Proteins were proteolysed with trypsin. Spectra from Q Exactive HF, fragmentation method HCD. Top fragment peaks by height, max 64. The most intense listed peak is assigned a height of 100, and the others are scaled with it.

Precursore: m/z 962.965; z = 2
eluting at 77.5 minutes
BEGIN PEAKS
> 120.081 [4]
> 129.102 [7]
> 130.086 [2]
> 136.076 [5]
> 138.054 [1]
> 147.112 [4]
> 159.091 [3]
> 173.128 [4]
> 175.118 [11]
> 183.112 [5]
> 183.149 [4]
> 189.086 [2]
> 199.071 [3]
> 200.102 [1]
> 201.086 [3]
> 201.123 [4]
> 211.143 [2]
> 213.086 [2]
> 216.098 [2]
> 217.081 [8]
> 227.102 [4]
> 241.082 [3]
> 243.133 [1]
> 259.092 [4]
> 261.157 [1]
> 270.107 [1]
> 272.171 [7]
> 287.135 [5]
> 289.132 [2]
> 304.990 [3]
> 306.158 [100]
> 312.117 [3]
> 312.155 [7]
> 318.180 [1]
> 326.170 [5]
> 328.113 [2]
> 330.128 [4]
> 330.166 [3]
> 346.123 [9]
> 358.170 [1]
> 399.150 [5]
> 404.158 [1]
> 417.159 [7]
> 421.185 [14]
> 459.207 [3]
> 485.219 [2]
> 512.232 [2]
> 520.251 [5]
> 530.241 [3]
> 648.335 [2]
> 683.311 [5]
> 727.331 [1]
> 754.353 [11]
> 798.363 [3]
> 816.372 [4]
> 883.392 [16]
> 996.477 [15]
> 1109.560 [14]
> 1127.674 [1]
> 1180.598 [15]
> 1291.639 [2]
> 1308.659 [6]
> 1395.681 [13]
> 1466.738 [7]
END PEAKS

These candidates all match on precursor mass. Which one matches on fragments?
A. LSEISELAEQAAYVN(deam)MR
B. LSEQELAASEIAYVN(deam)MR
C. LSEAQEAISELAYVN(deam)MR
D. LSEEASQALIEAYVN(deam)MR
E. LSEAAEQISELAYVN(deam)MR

D, which is LSEEASQALIEAYVN(deam)MR. Looking at matched b and y ions, we get 9 for A, 9 for B, 9 for C, 18 for D and 9 for E.

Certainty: 99%
Explained peaks: [(175.118, "y1"), (306.158, "y2"), (421.185, "y3"), (520.251, "y4"), (683.311, "y5"), (754.353, "y6"), (883.392, "y7"), (996.477, "y8"), (1109.560, "y9"), (1180.598, "y10"), (1308.659, "y11"), (1395.681, "y12"), (1466.738, "y13"), (201.123, "b2"), (330.166, "b3"), (459.207, "b4"), (530.241, "b5"), (816.372, "b8"), (289.132, "y2-NH3"), (404.158, "y3-NH3"), (1291.639, "y11-NH3"), (183.112, "b2-H2O"), (312.155, "b3-H2O"), (512.232, "b5-H2O"), (727.331, "b7-H2O"), (798.363, "b8-H2O"), (173.128, "a2"), (189.086, "int(SE-CO)"), (199.071, "int(SE-H2O)"), (200.102, "int(QA)"), (201.086, "int(EA)"), (216.098, "int(SQ)"), (217.081, "int(SE)"), (241.082, "int(EE-H2O)"), (243.133, "int(IE)"), (259.092, "int(EE)"), (287.135, "int(ASQ)"), (312.117, "int(EEA-H2O)"), (328.113, "int(SEE-H2O)"), (330.128, "int(EEA)"), (346.123, "int(SEE)"), (358.170, "int(ASQA)"), (417.159, "int(SEEA)"), (136.076, "Imm-Y")]